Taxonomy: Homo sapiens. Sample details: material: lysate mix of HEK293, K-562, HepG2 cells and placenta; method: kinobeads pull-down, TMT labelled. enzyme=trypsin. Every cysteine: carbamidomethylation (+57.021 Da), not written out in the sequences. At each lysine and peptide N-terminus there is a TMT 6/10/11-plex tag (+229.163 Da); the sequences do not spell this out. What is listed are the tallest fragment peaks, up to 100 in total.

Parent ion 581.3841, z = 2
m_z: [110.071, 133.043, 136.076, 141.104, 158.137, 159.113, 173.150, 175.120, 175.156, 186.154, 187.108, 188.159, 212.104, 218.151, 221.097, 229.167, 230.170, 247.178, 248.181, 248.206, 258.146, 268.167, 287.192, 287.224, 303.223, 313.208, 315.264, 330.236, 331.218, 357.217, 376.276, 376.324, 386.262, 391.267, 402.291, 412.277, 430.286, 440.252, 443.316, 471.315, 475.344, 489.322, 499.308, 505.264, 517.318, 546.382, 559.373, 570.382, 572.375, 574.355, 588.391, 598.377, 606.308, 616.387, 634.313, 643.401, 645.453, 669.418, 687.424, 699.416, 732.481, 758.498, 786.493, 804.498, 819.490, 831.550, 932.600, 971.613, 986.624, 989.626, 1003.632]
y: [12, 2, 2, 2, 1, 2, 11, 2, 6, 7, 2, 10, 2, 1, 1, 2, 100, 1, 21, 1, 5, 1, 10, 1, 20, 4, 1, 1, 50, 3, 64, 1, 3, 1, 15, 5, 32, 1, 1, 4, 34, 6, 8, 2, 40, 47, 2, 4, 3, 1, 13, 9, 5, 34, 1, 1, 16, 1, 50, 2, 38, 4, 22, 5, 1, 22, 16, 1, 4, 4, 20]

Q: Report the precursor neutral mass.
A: 1160.754 Da = 2 × (m/z − 1.00728).

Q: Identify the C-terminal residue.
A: Lysine, symbol K.

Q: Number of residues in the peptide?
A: 7 residues long.

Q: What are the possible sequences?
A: TVSVAVK (99%)

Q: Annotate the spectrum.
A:
  376.276 y(1)
  475.344 y(2)
  546.382 y(3)
  645.453 y(4)
  732.481 y(5)
  831.550 y(6)
  331.218 b(1)
  430.286 b(2)
  517.318 b(3)
  616.387 b(4)
  687.424 b(5)
  786.493 b(6)
  412.277 b(2)-H2O
  499.308 b(3)-H2O
  598.377 b(4)-H2O
  669.418 b(5)-H2O
  303.223 a(1)
  402.291 a(2)
  489.322 a(3)
  588.391 a(4)
  758.498 a(6)
  572.375 precursor-H2O 2+
  159.113 internal VS-CO
  187.108 internal VS
  258.146 internal SVA
  230.170 intact tag

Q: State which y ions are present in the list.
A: y1, y2, y3, y4, y5 and y6.

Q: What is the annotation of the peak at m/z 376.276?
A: m/z 376.276 is y(1): the last residue (K), charge 1+.

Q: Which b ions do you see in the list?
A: b1, b2, b3, b4, b5 and b6.